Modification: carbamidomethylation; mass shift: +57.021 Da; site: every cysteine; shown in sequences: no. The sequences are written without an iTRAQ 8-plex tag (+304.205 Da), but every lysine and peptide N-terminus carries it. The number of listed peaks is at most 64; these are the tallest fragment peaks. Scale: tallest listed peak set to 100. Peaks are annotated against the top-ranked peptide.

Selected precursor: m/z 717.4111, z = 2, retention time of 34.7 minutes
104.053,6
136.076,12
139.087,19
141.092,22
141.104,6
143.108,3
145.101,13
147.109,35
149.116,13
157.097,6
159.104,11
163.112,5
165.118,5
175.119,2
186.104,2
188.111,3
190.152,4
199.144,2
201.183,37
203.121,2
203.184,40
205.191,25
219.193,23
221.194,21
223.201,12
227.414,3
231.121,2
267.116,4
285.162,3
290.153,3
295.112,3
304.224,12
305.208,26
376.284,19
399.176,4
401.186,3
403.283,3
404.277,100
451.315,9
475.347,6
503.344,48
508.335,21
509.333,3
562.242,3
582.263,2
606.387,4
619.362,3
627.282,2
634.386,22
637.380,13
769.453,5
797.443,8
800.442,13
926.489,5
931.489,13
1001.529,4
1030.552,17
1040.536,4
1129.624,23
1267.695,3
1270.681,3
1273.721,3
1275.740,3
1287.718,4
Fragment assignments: y(1) +K 451.315; y(2) +G 508.335; y(3) +E 637.380; y(4) +Y 800.442; y(5) +M 931.489; y(6) +V 1030.552; b(1) +V 404.277; b(2) +V 503.344; b(3) +M 634.386; b(4) +Y 797.443; b(5) +E 926.489; y(3)-H2O 619.362; a(1) 376.284; a(2) 475.347; a(3) 606.387; a(4) 769.453; immonium M 104.053; immonium Y 136.076; whole tag 305.208
Ranking: {"VVMYEGK": 0.99}
Matched intensity: 46% | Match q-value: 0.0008 | Source protein: Thrombospondin-1 (THBS1, A0A452F1G2) | Location: 1171-1177 | Organism: Capra hircus | Precursor neutral mass: 1432.808 Da

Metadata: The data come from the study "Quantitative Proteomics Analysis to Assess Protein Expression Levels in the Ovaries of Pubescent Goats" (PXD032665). Sample from Capra hircus. Sample conditions: strain: Anhui white goat; material: ovary; itraq mix: prepubertal and pubertal ovaries. Proteins were digested with trypsin. The mass spectrometer used for acquisition was Q Exactive HF.